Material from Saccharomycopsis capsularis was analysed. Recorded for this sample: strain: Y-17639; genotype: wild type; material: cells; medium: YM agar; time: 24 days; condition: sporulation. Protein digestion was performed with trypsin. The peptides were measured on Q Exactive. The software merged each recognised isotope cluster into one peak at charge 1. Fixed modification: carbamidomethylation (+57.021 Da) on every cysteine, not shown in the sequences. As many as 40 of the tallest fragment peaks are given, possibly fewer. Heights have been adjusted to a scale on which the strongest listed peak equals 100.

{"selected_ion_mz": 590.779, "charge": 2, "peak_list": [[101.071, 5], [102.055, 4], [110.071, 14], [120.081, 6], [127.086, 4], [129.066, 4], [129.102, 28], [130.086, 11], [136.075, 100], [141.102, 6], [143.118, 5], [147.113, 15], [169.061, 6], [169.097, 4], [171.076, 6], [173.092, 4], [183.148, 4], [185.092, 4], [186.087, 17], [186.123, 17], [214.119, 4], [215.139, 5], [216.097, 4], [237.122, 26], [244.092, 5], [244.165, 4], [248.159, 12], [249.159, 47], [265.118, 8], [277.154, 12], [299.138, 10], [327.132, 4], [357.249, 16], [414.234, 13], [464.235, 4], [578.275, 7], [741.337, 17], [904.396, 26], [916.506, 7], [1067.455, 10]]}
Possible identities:
* IYYYNSETK [confident, 99%]
Theoretical neutral mass: 1179.5448 Da
Intensity explained: 61%
Backbone bonds with an ion: 7 of 8
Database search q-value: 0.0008
Source protein: Prp40 protein (DASC09_060420, A0AAV5QUU7)
Precursor neutral mass: 1179.543 Da
Order not fixed by the main ion series: S6-E7
Peaks accounted for: 147.11 (y1), 248.16 (y2), 464.24 (y4), 578.28 (y5), 741.34 (y6), 904.40 (y7), 1067.46 (y8), 277.15 (b2), 129.10 (y1-18), 130.09 (y1-17), 249.16 (a2), 299.14 (int. YY-28), 327.13 (int. YY), 102.06 (E immonium), 136.08 (Y immonium)